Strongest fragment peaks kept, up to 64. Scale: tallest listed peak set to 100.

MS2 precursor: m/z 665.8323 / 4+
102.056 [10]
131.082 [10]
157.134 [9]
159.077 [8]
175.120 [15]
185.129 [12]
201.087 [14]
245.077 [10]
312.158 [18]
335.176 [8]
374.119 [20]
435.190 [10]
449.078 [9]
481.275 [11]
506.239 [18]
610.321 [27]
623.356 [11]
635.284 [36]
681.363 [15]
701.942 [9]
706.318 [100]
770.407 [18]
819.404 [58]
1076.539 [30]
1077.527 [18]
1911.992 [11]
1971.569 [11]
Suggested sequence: ESIAQVAAISAADEEVGSLIAEAMER
Confidence: probable, 90%
Not ruled out: none
PTMs: none | Elemental formula: C111H186N30O43S | Calculated mass: 2659.3011 Da | Error: -0.4 ppm | Observed mass: 2659.300 Da | Residues whose order the peaks leave open: E1-A8, I9-V16, G17-L19, A23-E25
Labelled peaks: 175.120 [y1+]; 506.239 [y4+]; 635.284 [y5+]; 706.318 [y6+]; 819.404 [y7+]; 1076.539 [y10+]; 770.407 [b8+]; 312.158 [b3-H2O+]; 610.321 [b6-H2O+]; 681.363 [b7-H2O+]; 102.056 [a1+]; 131.082 [int SA-CO]; 157.134 [int IA-CO]; 159.077 [int SA]; 185.129 [int IA]; 201.087 [int AE]; 245.077 [int DE]; 374.119 [int DEE]

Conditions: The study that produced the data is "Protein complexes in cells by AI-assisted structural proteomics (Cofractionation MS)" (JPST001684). The sample was sourced from Bacillus subtilis subsp. subtilis str. 168. The sample: strain: 168. Digestion enzyme: trypsin. Spectra were acquired on Q Exactive.